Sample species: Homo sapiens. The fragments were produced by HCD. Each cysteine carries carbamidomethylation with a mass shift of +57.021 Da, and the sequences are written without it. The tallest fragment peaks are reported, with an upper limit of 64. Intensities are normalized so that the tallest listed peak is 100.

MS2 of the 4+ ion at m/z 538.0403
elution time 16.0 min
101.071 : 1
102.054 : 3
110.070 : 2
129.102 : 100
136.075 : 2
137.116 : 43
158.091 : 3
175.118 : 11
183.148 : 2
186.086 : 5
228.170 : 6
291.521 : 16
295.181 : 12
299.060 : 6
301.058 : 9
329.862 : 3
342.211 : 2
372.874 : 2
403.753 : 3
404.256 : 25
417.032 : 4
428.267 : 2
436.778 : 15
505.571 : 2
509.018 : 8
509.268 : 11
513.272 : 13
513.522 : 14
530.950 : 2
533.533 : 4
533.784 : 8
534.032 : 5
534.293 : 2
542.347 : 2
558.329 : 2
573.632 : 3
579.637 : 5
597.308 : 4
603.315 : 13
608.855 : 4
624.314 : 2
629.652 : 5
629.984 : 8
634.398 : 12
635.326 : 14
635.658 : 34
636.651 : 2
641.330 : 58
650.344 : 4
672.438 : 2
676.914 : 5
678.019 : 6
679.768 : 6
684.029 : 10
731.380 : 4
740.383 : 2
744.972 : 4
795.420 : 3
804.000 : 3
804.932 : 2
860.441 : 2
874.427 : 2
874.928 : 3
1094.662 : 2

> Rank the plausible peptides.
{"VKNAEKYAEEDRRKKER": "99%"}

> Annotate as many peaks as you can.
[(102.054, "E immonium"), (136.075, "Y immonium"), (158.091, "y1-NH3"), (175.118, "y1"), (228.170, "b2"), (291.521, "y6^3"), (329.862, "y7^3"), (342.211, "b3"), (372.874, "y8^3"), (428.267, "y6-NH3^2"), (436.778, "y6^2"), (513.272, "y16^4"), (513.522, "y16^4 iso1"), (533.533, "prec-H2O^4"), (533.784, "prec-NH3^4"), (534.032, "prec-NH3^4 iso1"), (579.637, "y13^3"), (603.315, "y14^3"), (641.330, "y15^3"), (650.344, "y10-NH3^2"), (684.029, "y16^3"), (731.380, "y11-H2O^2"), (740.383, "y11^2"), (795.420, "y12-H2O^2"), (860.441, "y13-NH3^2")]